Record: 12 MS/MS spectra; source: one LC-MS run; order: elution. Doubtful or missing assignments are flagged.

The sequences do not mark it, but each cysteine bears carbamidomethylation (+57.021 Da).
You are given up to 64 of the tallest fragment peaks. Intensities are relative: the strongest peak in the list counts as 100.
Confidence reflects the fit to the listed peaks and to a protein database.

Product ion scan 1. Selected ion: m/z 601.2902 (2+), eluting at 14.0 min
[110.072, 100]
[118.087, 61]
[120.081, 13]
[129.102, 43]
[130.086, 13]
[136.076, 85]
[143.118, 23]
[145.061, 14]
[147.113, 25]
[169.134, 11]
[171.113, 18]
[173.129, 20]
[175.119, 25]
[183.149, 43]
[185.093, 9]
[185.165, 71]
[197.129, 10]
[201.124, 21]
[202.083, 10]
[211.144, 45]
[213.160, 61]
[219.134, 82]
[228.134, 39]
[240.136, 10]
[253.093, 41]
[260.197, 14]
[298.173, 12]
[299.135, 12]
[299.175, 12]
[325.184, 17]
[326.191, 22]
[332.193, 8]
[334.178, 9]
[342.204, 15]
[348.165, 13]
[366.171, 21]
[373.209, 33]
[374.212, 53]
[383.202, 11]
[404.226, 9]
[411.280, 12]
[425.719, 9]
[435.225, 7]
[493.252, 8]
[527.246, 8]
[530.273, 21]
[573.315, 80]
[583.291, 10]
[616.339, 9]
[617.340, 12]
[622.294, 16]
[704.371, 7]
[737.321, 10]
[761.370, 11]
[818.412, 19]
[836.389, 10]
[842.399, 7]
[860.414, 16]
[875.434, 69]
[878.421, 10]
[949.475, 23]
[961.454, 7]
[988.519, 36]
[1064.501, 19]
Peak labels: 110.07 (Imm-H), 120.08 (Imm-F), 175.12 (y1), 253.09 (b2), 348.17 (b3-H2O), 493.25 (y4), 622.29 (y5), 737.32 (y6), 836.39 (y7), 949.48 (y8), 1064.50 (y9)
Top candidate: HDLVDEGFNR
How sure: very likely
Error: +11.2 ppm | Intensity explained: 17% | Bond coverage: 7 of 9 | Precursor neutral mass: 1200.566 Da

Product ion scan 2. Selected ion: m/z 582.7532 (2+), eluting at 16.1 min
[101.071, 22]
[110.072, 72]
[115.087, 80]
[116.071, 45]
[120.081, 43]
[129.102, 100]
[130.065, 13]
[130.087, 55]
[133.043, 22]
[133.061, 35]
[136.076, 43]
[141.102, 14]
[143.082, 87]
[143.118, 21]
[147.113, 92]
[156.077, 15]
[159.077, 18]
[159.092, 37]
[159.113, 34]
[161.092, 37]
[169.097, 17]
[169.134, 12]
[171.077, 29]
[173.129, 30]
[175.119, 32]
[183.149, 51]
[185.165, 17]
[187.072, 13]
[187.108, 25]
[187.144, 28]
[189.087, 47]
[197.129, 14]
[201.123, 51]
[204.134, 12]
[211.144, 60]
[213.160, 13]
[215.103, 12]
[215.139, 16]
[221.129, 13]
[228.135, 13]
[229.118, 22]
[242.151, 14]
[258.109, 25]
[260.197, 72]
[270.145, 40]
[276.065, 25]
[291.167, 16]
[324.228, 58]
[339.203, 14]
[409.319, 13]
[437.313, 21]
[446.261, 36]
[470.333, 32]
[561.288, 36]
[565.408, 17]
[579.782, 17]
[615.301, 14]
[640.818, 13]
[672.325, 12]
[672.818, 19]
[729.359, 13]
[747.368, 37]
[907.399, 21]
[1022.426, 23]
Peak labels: 115.09 (a2), 129.10 (y1-H2O), 130.09 (y1-NH3), 133.04 (Imm-C(cam)), 143.08 (b2), 147.11 (y1), 159.09 (Imm-W), 258.11 (b3), 260.20 (y2), 446.26 (y4), 561.29 (y5), 729.36 (y6-H2O), 747.37 (y6), 907.40 (y7), 1022.43 (y8)
Top candidate: AADCWDGELK
How sure: near certain
Error: +0.1 ppm | Intensity explained: 37% | Bond coverage: 7 of 9 | Precursor neutral mass: 1163.492 Da | Peptide ends: one end was not made by the enzyme

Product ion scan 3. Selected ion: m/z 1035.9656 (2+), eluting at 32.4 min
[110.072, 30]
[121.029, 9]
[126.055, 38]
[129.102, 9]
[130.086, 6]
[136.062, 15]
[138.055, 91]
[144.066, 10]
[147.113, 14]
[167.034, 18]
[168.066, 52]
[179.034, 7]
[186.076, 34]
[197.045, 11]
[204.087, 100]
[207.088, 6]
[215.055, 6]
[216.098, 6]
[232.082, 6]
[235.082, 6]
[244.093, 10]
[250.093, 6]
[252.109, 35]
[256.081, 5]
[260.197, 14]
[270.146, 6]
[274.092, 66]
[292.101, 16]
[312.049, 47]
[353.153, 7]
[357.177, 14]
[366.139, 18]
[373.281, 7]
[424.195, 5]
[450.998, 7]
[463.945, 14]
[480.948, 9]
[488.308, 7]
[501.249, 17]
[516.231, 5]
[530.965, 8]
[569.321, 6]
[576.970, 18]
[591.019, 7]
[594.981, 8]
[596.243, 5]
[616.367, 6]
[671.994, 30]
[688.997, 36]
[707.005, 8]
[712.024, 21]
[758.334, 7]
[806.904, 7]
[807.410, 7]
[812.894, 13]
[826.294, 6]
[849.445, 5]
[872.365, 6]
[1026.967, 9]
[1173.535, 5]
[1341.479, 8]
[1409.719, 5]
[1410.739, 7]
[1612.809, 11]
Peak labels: 110.07 (Imm-H), 129.10 (y1-H2O), 130.09 (y1-NH3), 147.11 (y1), 235.08 (b2-NH3), 252.11 (b2), 260.20 (y2), 353.15 (b3), 373.28 (y3), 424.20 (b4), 488.31 (y4), 596.24 (b6), 616.37 (y5), 826.29 (b8), 1341.48 (b12)
Top candidate: HNTAGDDDQEEEIQDILK picked at isotope +1
How sure: near certain
Intensity explained: 16% | Bond coverage: 11 of 17 | Precursor neutral mass: 2069.917 Da (M+1 peak)

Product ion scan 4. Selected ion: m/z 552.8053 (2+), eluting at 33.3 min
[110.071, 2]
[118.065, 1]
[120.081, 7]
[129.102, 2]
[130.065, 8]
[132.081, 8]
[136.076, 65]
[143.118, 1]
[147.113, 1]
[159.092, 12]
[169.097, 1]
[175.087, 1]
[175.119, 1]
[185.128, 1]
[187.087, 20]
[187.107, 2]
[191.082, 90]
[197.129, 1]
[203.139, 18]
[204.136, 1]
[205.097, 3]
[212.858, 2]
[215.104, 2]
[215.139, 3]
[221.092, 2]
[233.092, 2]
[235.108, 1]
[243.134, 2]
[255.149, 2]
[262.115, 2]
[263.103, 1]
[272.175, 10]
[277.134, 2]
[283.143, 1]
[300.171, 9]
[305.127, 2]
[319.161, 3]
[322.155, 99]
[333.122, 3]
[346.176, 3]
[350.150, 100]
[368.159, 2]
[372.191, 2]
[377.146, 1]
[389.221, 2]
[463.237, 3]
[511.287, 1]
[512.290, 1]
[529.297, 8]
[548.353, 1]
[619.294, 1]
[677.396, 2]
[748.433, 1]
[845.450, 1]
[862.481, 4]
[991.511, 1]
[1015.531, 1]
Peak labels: 120.08 (Imm-F), 175.12 (y1), 215.14 (a2), 243.13 (b2), 548.35 (y4), 677.40 (y5), 748.43 (y6), 845.45 (y7-NH3), 862.48 (y7), 991.51 (y8)
Top candidate: LENAEFLLR
How sure: very likely
Error: -1.3 ppm | Intensity explained: 4% | Bond coverage: 6 of 8 | Precursor neutral mass: 1103.596 Da | Peptide ends: one end was not made by the enzyme

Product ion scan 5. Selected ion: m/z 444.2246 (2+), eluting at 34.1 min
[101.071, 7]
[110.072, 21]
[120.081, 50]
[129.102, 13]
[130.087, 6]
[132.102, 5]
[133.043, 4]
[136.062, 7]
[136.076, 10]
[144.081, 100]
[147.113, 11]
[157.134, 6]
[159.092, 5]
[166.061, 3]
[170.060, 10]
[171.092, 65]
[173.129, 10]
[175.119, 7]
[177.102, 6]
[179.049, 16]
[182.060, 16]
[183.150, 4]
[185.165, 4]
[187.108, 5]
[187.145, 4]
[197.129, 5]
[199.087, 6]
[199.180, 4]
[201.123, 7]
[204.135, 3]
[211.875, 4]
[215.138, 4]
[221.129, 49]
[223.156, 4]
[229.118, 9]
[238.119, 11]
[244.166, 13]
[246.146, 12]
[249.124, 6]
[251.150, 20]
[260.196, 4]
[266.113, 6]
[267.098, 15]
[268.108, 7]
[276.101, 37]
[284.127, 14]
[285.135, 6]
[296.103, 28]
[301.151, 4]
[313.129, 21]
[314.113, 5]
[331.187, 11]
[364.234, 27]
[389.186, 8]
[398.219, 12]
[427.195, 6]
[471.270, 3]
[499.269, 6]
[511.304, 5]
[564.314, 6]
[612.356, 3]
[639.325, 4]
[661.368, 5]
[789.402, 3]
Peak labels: 110.07 (Imm-H), 120.08 (Imm-F), 133.04 (Imm-C(cam)), 179.05 (y1), 221.13 (a2), 249.12 (b2), 276.10 (y2), 364.23 (internal LHL), 389.19 (y3), 398.22 (internal FLH), 471.27 (a4), 499.27 (b4), 511.30 (internal FLHL), 612.36 (b5), 639.33 (y5)
Top candidate: TFLHLPC
How sure: toss-up
Precursor neutral mass: 886.435 Da

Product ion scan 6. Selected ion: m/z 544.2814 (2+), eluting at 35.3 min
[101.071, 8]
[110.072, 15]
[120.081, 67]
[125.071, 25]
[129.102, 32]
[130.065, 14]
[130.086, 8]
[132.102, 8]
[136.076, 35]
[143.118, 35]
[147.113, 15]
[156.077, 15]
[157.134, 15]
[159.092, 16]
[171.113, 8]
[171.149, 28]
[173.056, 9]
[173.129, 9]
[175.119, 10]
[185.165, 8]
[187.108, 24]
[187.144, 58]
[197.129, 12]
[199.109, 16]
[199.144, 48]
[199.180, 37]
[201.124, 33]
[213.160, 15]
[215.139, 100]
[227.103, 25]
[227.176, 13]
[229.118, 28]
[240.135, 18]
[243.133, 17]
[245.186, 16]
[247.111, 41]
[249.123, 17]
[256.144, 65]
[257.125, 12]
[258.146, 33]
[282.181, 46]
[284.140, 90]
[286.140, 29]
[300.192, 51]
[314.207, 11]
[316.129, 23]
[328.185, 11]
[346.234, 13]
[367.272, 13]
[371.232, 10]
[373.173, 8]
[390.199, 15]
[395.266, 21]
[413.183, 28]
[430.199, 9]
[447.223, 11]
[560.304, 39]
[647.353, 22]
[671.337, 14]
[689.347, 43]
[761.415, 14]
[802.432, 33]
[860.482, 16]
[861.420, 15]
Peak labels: 129.10 (y1-H2O), 130.09 (y1-NH3), 147.11 (y1), 173.06 (b2), 258.15 (a3), 286.14 (b3), 373.17 (y3-NH3), 390.20 (y3), 560.30 (y5), 671.34 (y6-H2O), 689.35 (y6), 802.43 (y7)
Top candidate: N[Deamidated]GLLEGLNEK
How sure: very likely
Error: -6.9 ppm | Intensity explained: 17% | Bond coverage: 6 of 9 | Precursor neutral mass: 1086.548 Da

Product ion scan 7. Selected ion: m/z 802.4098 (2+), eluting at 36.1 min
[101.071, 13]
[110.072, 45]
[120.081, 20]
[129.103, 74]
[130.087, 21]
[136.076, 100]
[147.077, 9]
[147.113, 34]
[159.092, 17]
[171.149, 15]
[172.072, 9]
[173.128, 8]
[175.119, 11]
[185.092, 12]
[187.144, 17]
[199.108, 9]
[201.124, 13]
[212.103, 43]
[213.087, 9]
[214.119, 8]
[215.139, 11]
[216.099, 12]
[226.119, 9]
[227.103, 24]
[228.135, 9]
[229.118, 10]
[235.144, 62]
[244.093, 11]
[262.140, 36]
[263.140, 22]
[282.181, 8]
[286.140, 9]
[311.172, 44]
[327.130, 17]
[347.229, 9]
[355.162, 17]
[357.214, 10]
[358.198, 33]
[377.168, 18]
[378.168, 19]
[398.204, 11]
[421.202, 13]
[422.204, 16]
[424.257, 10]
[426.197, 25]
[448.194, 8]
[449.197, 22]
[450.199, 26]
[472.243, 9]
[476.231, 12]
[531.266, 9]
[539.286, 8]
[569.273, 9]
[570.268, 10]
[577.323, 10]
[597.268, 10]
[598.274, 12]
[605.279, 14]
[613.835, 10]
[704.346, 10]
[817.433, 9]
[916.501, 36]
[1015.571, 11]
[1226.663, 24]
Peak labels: 101.07 (Imm-Q), 129.10 (y1-H2O), 130.09 (y1-NH3), 147.11 (y1), 159.09 (Imm-W), 262.14 (y2), 357.21 (b3), 377.17 (y3), 472.24 (b4), 476.23 (y4), 605.28 (y5), 704.35 (y6), 817.43 (y7)
Top candidate: KLDDQWLVEVDDK picked at isotope +1
How sure: very likely
Intensity explained: 23% | Bond coverage: 9 of 12 | Precursor neutral mass: 1602.805 Da (M+1 peak)

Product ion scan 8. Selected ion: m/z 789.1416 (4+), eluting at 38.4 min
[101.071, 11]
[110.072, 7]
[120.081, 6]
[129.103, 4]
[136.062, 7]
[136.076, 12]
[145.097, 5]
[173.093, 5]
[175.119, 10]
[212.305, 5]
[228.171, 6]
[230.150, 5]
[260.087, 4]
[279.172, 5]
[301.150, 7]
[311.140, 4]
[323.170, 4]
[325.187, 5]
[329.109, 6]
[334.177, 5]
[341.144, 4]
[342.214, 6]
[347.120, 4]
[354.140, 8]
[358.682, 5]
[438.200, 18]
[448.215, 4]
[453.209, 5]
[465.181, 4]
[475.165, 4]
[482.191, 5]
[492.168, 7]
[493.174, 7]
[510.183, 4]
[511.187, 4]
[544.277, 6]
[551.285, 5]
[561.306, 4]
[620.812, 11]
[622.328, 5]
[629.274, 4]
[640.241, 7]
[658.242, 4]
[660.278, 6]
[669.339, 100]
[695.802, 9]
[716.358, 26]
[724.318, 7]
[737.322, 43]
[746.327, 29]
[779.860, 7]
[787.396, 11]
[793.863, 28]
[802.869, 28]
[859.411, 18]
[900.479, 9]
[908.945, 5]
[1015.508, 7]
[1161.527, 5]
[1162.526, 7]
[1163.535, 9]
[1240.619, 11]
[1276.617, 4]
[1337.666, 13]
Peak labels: 101.07 (Imm-Q), 110.07 (Imm-H), 145.10 (internal AT-CO), 173.09 (internal AT), 175.12 (y1), 260.09 (internal SGD), 301.15 (y5-H2O^2), 323.17 (internal PPQ), 341.14 (internal PQD), 354.14 (b3), 358.68 (y6^2), 438.20 (internal PPQD), 453.21 (b4), 551.29 (internal PPQDL), 620.81 (y11^2), 660.28 (b13^2), 669.34 (y12^2), 695.80 (b14^2), 716.36 (y6), 737.32 (b15-H2O^2), 746.33 (b15^2), 787.40 (y7), 793.86 (b16-H2O^2), 802.87 (b16^2), 859.41 (b17^2), 900.48 (y8), 908.95 (b18^2), 1015.51 (y9), 1240.62 (y11), 1337.67 (y12)
Top candidate: SEHVENAGVHSGDATLIVPPQDLAPETVDR
How sure: very likely
Error: -0.0 ppm | Intensity explained: 71% | Bond coverage: 14 of 29 | Precursor neutral mass: 3152.537 Da | Peptide ends: one end was not made by the enzyme

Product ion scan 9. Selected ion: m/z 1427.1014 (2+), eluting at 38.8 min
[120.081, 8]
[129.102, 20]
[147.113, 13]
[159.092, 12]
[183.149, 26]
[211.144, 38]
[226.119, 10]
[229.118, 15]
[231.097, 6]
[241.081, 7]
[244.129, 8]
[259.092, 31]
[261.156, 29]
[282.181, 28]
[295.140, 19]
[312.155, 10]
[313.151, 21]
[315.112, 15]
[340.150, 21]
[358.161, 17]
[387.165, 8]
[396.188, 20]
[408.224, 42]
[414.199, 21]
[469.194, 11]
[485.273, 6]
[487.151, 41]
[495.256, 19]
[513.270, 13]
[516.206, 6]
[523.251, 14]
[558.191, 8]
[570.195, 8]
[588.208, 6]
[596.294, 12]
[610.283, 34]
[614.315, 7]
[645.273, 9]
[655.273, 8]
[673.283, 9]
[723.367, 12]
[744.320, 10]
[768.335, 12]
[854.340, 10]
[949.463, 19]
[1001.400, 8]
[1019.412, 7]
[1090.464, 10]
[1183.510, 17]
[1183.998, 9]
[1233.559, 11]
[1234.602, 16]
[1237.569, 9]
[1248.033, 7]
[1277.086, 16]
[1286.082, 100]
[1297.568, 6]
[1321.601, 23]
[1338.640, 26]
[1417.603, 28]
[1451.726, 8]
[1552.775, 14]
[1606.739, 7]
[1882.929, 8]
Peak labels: 120.08 (Imm-F), 129.10 (y1-H2O), 147.11 (y1), 159.09 (Imm-W), 231.10 (a2), 241.08 (b2-H2O), 244.13 (y2-NH3), 259.09 (b2), 261.16 (y2), 340.15 (b3-H2O), 358.16 (b3), 387.17 (internal EWA), 408.22 (y3), 469.19 (b4-H2O), 516.21 (internal EWAE), 523.25 (y4), 610.28 (y5), 655.27 (b5-H2O), 673.28 (b5), 723.37 (y6), 744.32 (b6), 949.46 (y8), 1090.46 (y18^2), 1183.51 (y19^2), 1234.60 (y10), 1248.03 (y20^2), 1297.57 (y21^2), 1417.60 (prec-H2O^2), 1606.74 (y13)
Top candidate: EEVEWAEEEDEQDREPEISDFNK picked at isotope +1
How sure: near certain
Intensity explained: 42% | Bond coverage: 14 of 22 | Precursor neutral mass: 2852.188 Da (M+1 peak)

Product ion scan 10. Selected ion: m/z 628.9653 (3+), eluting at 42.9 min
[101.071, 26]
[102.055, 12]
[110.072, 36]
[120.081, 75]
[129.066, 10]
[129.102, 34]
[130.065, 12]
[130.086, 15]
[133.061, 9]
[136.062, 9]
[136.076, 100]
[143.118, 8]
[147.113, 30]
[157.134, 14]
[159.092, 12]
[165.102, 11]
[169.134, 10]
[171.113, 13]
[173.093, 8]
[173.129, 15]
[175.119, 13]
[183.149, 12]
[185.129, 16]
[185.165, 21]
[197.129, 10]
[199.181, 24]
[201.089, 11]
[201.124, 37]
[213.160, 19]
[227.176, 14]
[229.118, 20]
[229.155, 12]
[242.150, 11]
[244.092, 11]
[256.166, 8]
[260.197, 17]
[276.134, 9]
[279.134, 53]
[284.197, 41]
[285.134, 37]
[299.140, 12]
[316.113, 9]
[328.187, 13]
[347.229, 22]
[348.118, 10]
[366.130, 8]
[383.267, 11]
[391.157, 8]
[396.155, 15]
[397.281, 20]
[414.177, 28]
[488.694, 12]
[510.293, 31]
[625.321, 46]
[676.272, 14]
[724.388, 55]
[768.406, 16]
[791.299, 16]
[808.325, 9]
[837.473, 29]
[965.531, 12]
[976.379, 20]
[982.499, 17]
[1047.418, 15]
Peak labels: 101.07 (Imm-Q), 102.06 (Imm-E), 110.07 (Imm-H), 120.08 (Imm-F), 129.07 (internal GA), 129.10 (y1-H2O), 130.09 (y1-NH3), 136.08 (Imm-Y), 147.11 (y1), 157.13 (internal AL-CO), 173.13 (internal SL-CO), 185.13 (internal AL), 185.17 (internal LV-CO), 201.12 (internal SL), 213.16 (internal LV), 242.15 (internal GAL), 244.09 (internal DQ), 260.20 (y2), 284.20 (internal ALV), 285.13 (b2), 328.19 (internal LVD), 347.23 (y3), 348.12 (internal DYS-H2O), 366.13 (internal DYS), 396.16 (b6^2), 414.18 (b3), 488.69 (b8^2), 510.29 (y4), 625.32 (y5), 676.27 (b5), 724.39 (y6), 791.30 (b6), 837.47 (y7), 965.53 (y9), 976.38 (b8), 1047.42 (b9)
Top candidate: FHEFDDQGALVDYSLK picked at isotope +1
How sure: near certain
Intensity explained: 71% | Bond coverage: 13 of 15 | Precursor neutral mass: 1883.874 Da (M+1 peak)

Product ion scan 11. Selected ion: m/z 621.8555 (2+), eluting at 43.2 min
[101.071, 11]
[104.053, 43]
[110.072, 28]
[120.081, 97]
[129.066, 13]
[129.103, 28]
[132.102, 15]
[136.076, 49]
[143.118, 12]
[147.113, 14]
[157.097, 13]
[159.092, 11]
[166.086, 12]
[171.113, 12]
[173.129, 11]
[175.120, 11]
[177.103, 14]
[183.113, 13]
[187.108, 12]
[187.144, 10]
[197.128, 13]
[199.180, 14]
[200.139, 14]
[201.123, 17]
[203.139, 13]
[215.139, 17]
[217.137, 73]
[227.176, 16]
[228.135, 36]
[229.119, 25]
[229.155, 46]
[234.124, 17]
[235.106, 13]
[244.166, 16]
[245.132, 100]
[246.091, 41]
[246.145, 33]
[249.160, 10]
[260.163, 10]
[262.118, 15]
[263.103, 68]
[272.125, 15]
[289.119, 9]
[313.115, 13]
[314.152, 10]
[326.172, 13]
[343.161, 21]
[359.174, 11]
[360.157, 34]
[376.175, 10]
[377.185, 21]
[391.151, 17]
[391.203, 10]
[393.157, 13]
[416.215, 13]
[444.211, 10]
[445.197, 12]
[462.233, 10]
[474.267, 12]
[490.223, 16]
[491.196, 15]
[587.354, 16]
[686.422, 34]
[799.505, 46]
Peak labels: 175.12 (y1), 313.12 (b4-H2O), 416.22 (a5), 444.21 (b5), 474.27 (y4), 587.35 (y5), 686.42 (y6), 799.51 (y7)
Top candidate: N[Deamidated]GTGIIVITPTR
How sure: likely
Precursor neutral mass: 1241.696 Da

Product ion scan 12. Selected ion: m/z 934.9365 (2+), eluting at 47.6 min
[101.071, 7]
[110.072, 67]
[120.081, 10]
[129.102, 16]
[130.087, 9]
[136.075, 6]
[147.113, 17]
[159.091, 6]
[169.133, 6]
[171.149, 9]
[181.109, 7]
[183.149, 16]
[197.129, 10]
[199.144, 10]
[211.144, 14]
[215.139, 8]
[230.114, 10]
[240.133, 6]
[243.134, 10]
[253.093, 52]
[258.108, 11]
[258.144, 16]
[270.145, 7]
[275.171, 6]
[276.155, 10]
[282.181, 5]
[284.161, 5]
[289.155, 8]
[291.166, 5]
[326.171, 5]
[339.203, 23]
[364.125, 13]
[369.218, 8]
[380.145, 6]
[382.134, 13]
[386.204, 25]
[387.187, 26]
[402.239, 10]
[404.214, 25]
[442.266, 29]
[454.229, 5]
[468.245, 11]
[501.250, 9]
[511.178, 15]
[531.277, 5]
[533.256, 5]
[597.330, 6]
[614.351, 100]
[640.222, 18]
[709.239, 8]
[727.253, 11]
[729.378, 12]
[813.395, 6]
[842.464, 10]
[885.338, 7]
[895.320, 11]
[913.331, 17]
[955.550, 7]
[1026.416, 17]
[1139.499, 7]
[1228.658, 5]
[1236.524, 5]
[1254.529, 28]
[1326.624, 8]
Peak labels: 101.07 (Imm-Q), 110.07 (Imm-H), 129.10 (y1-H2O), 130.09 (y1-NH3), 147.11 (y1), 159.09 (Imm-W), 183.15 (internal PI-CO), 211.14 (internal PI), 230.11 (internal QE-CO), 253.09 (b2), 258.11 (internal QE), 258.14 (y2-H2O), 276.16 (y2), 326.17 (internal LDP), 339.20 (internal PIQ), 364.13 (b3-H2O), 382.13 (b3), 386.20 (y3-H2O), 387.19 (y3-NH3), 404.21 (y3), 454.23 (internal DPIQ), 468.25 (internal PIQE), 511.18 (b4), 597.33 (y5-NH3), 614.35 (y5), 640.22 (b5), 709.24 (b6-H2O), 727.25 (b6), 729.38 (y6), 842.46 (y7), 885.34 (a7), 895.32 (b7-H2O), 913.33 (b7), 955.55 (y8), 1026.42 (b8), 1139.50 (b9), 1228.66 (y10), 1236.52 (b10-H2O), 1254.53 (b10)
Top candidate: HDEEESWILDPIQEK picked at isotope +1
How sure: near certain
Intensity explained: 77% | Bond coverage: 12 of 14 | Precursor neutral mass: 1867.858 Da (M+1 peak)

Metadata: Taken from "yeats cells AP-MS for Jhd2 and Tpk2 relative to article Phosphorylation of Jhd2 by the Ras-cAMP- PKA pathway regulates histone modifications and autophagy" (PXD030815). Species sampled: Saccharomyces cerevisiae. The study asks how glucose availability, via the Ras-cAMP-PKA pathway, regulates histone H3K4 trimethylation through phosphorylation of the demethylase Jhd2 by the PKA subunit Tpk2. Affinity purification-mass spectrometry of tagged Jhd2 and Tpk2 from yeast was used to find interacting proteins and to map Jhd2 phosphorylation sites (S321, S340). The sample: material: affinity-purified protein complexes from cell lysate; medium: YPD rich medium; time: grown to OD600 1.0; extract: anti-FLAG or IgG bead affinity purification, on-bead trypsin digest. Protein cleavage by trypsin. Peptides were fragmented with HCD and the spectra were recorded on Q Exactive HF.